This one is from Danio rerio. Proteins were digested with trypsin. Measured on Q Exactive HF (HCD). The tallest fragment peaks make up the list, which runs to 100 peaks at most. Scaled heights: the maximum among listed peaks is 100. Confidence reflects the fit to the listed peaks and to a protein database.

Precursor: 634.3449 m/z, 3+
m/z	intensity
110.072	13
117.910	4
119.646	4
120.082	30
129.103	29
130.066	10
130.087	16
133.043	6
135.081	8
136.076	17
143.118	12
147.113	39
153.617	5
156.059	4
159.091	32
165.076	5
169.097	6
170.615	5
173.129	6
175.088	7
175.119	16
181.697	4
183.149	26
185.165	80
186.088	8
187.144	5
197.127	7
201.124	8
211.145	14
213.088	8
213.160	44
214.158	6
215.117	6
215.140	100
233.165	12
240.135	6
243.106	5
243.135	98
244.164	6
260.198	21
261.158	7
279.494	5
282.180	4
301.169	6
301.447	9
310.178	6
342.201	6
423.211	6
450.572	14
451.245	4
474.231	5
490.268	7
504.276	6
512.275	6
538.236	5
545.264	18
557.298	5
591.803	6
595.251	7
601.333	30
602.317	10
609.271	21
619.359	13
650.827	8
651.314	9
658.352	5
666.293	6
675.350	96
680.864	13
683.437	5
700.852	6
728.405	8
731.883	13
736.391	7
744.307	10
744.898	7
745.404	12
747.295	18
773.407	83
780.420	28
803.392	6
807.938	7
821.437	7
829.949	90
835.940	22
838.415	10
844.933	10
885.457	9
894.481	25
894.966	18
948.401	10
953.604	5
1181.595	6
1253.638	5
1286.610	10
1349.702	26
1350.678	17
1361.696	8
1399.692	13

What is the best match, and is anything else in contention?
VIEPLPAAMVRPDTTYK
ID confidence: secure, 99%

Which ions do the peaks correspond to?
129.103: y1-H2O
130.087: y1-NH3
136.076: Imm-Y
147.113: y1
185.165: a2
213.160: b2
240.135: internal PAA
282.180: internal LPA
310.178: y2
342.201: b3
490.268: y8++
512.275: y4
675.350: y12++
731.883: y13++
780.420: y14++
835.940: y15-H2O++
844.933: y15++
1181.595: y10
1349.702: y12

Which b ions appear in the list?
b2 and b3.

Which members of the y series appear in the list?
y1, y2, y4, y8, y10, y12, y13, y14 and y15.

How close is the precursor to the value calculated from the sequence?
theoretical_mz=634.3449; error=0.0 ppm.